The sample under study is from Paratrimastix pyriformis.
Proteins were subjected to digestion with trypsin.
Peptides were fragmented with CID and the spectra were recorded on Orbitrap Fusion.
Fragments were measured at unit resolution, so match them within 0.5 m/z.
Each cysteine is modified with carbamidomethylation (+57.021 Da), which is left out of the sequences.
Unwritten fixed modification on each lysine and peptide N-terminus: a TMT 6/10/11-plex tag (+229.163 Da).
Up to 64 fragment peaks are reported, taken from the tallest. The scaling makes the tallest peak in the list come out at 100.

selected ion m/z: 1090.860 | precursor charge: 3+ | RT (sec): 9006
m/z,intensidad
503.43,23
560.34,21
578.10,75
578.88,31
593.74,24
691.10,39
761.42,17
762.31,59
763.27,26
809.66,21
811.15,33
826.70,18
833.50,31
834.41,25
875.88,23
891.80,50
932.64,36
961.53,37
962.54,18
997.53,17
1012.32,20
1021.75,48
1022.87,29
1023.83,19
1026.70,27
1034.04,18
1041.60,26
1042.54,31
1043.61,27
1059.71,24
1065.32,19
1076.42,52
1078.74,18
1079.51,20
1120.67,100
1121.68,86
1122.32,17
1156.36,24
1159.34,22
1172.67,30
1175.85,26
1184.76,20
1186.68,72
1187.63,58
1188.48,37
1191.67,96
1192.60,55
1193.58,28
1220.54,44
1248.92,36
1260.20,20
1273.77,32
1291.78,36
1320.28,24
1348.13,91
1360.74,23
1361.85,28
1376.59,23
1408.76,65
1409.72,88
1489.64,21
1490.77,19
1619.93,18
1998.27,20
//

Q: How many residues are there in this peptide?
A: 29 residues long.

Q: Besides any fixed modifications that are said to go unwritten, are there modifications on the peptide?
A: No reportable modification.

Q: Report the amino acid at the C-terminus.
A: Arginine (R).

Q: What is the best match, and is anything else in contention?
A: EWESLFVAGCPLYESSPQGAAALGSGSDR
Est. probability: 0.99

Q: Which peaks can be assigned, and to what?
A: {"578.10": "y(6)", "762.31": "y(8)", "833.50": "y(9)", "961.53": "y(11)", "1186.68": "y(13)", "1273.77": "y(14)", "1360.74": "y(15)", "1489.64": "y(16)", "1012.32": "y(20)^2+", "1076.42": "y(22)^2+", "761.42": "b(4)", "1021.75": "b(6)", "1120.67": "b(7)", "1191.67": "b(8)", "1248.92": "b(9)", "1408.76": "b(10)", "1998.27": "b(15)", "503.43": "y(5)-18", "560.34": "y(6)-18", "1034.04": "b(16)-18^2+", "763.27": "y(8) isotope", "962.54": "y(11) isotope", "1022.87": "b(6) isotope", "1121.68": "b(7) isotope", "1187.63": "y(13) isotope", "1192.60": "b(8) isotope", "1490.77": "y(16) isotope"}

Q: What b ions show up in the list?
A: b4, b6, b7, b8, b9, b10 and b15.

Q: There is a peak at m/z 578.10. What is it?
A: The m/z 578.10 peak is y(6), meaning the last 6 residues (GSGSDR), charge 1+.

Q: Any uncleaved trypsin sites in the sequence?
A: No, none.